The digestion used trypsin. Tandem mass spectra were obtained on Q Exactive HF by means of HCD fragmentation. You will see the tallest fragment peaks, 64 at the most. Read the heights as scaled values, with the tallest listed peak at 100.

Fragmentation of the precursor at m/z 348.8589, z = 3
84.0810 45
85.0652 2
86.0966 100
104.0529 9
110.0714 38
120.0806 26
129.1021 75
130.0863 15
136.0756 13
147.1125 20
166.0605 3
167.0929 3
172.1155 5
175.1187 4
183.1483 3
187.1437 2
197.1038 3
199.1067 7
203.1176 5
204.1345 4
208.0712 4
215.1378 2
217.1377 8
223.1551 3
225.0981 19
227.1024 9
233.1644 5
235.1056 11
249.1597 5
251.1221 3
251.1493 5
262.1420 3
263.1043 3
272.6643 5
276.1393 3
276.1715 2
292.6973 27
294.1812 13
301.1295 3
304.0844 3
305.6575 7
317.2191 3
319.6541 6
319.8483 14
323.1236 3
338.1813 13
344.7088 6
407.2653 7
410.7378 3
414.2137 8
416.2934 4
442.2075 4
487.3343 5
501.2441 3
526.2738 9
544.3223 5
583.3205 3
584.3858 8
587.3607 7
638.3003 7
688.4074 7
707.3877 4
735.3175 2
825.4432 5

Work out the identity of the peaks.
84.0810 [immonium K-NH3]; 86.0966 [immonium L/I]; 110.0714 [immonium H]; 120.0806 [immonium F]; 129.1021 [y1-H2O]; 130.0863 [y1-NH3]; 136.0756 [immonium Y]; 147.1125 [y1]; 197.1038 [a2]; 204.1345 [y3++]; 223.1551 [internal HL-CO]; 225.0981 [b2]; 251.1221 [b4++]; 251.1493 [internal HL]; 272.6643 [y4++]; 276.1715 [y2-H2O]; 294.1812 [y2]; 301.1295 [internal YH]; 319.6541 [b5++]; 319.8483 [y7+++]; 338.1813 [b3]; 407.2653 [y3]; 410.7378 [y6++]; 414.2137 [internal HLY]; 501.2441 [b4]; 544.3223 [y4]; 638.3003 [b5]; 707.3877 [y5]

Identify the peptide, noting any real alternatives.
SHLYHLFK
Conf.: very strong, 99%
Other contenders: nothing close